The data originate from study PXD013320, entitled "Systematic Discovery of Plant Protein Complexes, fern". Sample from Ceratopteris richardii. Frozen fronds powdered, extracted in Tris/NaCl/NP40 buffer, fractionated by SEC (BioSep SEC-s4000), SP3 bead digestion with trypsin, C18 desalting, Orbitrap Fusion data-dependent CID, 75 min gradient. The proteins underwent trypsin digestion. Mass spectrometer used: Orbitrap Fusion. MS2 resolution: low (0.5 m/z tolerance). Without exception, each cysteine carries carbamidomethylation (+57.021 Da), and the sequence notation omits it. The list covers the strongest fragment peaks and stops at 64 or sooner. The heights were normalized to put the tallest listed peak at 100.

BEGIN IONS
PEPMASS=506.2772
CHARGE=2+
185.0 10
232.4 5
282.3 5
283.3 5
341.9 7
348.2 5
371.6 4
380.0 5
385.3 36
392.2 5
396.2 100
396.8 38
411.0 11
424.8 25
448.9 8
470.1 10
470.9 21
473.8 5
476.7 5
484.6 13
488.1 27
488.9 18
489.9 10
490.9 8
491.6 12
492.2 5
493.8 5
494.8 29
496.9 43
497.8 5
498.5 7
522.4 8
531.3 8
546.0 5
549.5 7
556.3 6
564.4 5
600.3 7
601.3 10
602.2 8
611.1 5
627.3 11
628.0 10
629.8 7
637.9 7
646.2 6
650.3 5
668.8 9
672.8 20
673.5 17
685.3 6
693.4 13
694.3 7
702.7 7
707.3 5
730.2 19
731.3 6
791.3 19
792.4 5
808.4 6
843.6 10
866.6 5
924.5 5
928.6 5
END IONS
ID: APLETDPIR
Assignment confidence: confident
Mods: none
Explained intensity: 22%
Bonds covered: 5 of 8
Neutral mass: 1010.540 Da
Matched peaks:
282.3  b3
385.3  y3
411.0  b4
470.9  y8²⁺
496.9  prec-H2O²⁺
601.3  y5
627.3  b6
730.2  y6
731.3  y6 iso1
843.6  y7